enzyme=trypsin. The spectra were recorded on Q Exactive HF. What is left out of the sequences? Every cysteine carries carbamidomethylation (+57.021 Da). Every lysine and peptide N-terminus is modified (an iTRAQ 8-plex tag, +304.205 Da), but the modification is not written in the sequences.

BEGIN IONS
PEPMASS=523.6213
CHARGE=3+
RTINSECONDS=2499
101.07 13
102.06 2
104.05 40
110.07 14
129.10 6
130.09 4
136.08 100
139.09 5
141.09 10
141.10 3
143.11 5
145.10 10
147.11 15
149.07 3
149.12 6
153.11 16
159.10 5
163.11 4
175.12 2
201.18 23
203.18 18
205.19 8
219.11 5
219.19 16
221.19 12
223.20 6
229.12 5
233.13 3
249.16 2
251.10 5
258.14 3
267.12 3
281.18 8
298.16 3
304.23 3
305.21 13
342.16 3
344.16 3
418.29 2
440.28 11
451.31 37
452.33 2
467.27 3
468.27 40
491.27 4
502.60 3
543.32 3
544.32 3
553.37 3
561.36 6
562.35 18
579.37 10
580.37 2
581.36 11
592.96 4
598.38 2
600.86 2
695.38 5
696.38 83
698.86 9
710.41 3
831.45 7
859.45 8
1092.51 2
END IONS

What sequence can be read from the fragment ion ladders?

Precursor m/z 523.6213 at 3+ works out to 1567.842 Da neutral mass.

y series read C-terminus first; origin at water plus a proton (19.018):
y1 451.31: +432.29 = K(+304.21)
y2 579.37: +128.06 = Q
y3 710.41: +131.04 = M
Gap from the last y ion to MH+: 858.44 = an unassigned stretch

Reading from the N-terminal end, the b series starts at a proton (1.007):
b1 468.27: +467.26 = Y with the terminal +304.21
b2 581.36: +113.09 = L/I
b3 696.38: +115.02 = D
b4 859.45: +163.07 = Y
Whole peptide (MH+, less water) minus the last b ion: 691.39 = an unassigned stretch

Calculated mass 1567.853 Da; matched peptide YLDYMQK. These steps cannot tell L from I.

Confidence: very strong, 99%
Interpreted peaks:
immonium Q 101.07
immonium M 104.05
immonium Y 136.08
int(LD) 229.12
intact tag 305.21
a1 440.28
y1 451.31
b1 468.27
a2 553.37
y2-17 562.35
y2 579.37
b2 581.36
b3 696.38
y3 710.41
a4 831.45
b4 859.45